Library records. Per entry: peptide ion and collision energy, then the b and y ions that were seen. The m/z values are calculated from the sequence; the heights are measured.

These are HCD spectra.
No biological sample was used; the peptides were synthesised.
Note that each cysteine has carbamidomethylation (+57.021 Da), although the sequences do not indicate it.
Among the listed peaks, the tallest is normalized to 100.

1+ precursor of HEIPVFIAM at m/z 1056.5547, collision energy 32
(221.095 | 4) "y2", (267.109 | 94) "b2", (334.180 | 6) "y3",
(380.193 | 100) "b3", (481.248 | 8) "y4", (576.314 | 17) "b5",
(677.369 | 19) "y6", (723.382 | 47) "b6", (790.453 | 5) "y7",
(836.466 | 17) "b7", (907.504 | 7) "b8"

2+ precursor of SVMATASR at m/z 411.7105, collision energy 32
(175.119 | 12) "y1", (187.108 | 34) "b2", (262.151 | 2) "y2",
(318.148 | 3) "b3", (333.188 | 8) "y3", (434.236 | 33) "y4",
(505.273 | 54) "y5", (636.313 | 100) "y6"

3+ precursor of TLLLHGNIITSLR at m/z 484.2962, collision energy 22
(175.119 | 1) "y1", (215.139 | 25) "b2", (238.645 | 3) "y4(2+)",
(288.203 | 1) "y2", (289.687 | 1) "b5(2+)", (295.187 | 5) "y5(2+)",
(318.197 | 1) "b6(2+)", (328.223 | 2) "b3", (351.729 | 1) "y6(2+)",
(375.235 | 9) "y3", (408.751 | 1) "y7(2+)", (431.761 | 9) "b8(2+)",
(437.261 | 1) "y8(2+)", (441.307 | 1) "b4", (476.283 | 69) "y4",
(488.303 | 3) "b9(2+)", (505.791 | 17) "y9(2+)", (538.827 | 2) "b10(2+)",
(562.333 | 14) "y10(2+)", (578.366 | 1) "b5", (589.367 | 15) "y5",
(618.875 | 100) "y11(2+)", (635.388 | 1) "b6", (675.417 | 7) "y12(2+)",
(702.451 | 1) "y6", (749.430 | 7) "b7", (816.494 | 1) "y7",
(862.515 | 21) "b8", (873.515 | 3) "y8", (975.599 | 1) "b9",
(1010.574 | 1) "y9"

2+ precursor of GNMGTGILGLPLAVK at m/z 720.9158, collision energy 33
(147.113 | 13) "y1", (172.072 | 38) "b2", (246.181 | 12) "y2",
(303.112 | 7) "b3", (317.218 | 16) "y3", (360.134 | 4) "b4",
(405.776 | 1) "y8(2+)", (430.302 | 3) "y4", (461.181 | 5) "b5",
(518.203 | 2) "b6", (527.355 | 100) "y5", (631.287 | 3) "b7",
(640.439 | 9) "y6", (697.461 | 67) "y7", (744.371 | 1) "b8",
(801.392 | 1) "b9", (810.545 | 65) "y8", (914.476 | 1) "b10",
(923.629 | 11) "y9", (980.650 | 31) "y10", (1081.698 | 11) "y11",
(1138.719 | 19) "y12", (1195.650 | 1) "b13", (1269.760 | 2) "y13"

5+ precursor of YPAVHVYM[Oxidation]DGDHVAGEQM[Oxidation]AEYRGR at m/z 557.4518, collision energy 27
(175.119 | 2) "y1", (232.140 | 2) "y2", (261.123 | 8) "b2",
(276.156 | 9) "y4(2+)", (284.648 | 6) "b5(2+)", (334.182 | 6) "b6(2+)",
(467.868 | 14) "b12(3+)", (500.891 | 4) "b13(3+)", (507.241 | 12) "y13(3+)",
(513.743 | 6) "y8(2+)", (546.745 | 3) "b9(2+)", (564.590 | 16) "y15(3+)",
(568.288 | 9) "b5", (602.932 | 6) "y16(3+)", (606.775 | 35) "y10(2+)",
(642.294 | 100) "y11(2+)", (651.944 | 10) "y17(3+)", (667.356 | 6) "b6",
(691.828 | 19) "y12(2+)", (701.298 | 10) "b12(2+)", (706.299 | 26) "y18(3+)",
(739.321 | 11) "y19(3+)", (785.008 | 13) "y20(3+)"

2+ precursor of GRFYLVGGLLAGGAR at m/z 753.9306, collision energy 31
(175.119 | 68) "y1", (214.130 | 44) "b2", (360.199 | 13) "y4",
(361.198 | 7) "b3", (431.236 | 13) "y5", (482.274 | 5) "b9(2+)",
(524.262 | 9) "b4", (544.320 | 9) "y6", (574.335 | 4) "b11(2+)",
(631.356 | 5) "b13(2+)", (637.346 | 15) "b5", (657.404 | 8) "y7",
(714.426 | 17) "y8", (725.420 | 14) "y14(2+)", (736.414 | 70) "b6",
(771.447 | 100) "y9", (793.436 | 4) "b7", (850.457 | 13) "b8",
(870.516 | 74) "y10", (963.541 | 21) "b9", (983.600 | 38) "y11",
(1076.625 | 18) "b10", (1146.663 | 28) "y12", (1147.662 | 31) "b11",
(1204.684 | 12) "b12", (1261.705 | 13) "b13", (1293.731 | 47) "y13",
(1332.742 | 23) "b14"

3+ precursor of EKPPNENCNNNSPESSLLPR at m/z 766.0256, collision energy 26
(175.119 | 1) "y1", (258.145 | 4) "b2", (272.172 | 22) "y2",
(355.198 | 1) "b3", (385.256 | 9) "y3", (449.753 | 49) "y8(2+)",
(493.269 | 6) "y9(2+)", (498.340 | 6) "y4", (566.293 | 1) "b5",
(585.372 | 9) "y5", (656.273 | 5) "b11(2+)", (672.404 | 20) "y6",
(695.336 | 2) "b6", (699.789 | 19) "b12(2+)", (801.446 | 10) "y7",
(809.379 | 1) "b7", (898.499 | 100) "y8", (971.440 | 1) "y17(2+)",
(985.531 | 17) "y9", (1019.966 | 46) "y18(2+)", (1099.574 | 7) "y10",
(1197.495 | 3) "b10", (1311.538 | 1) "b11", (1398.570 | 6) "b12"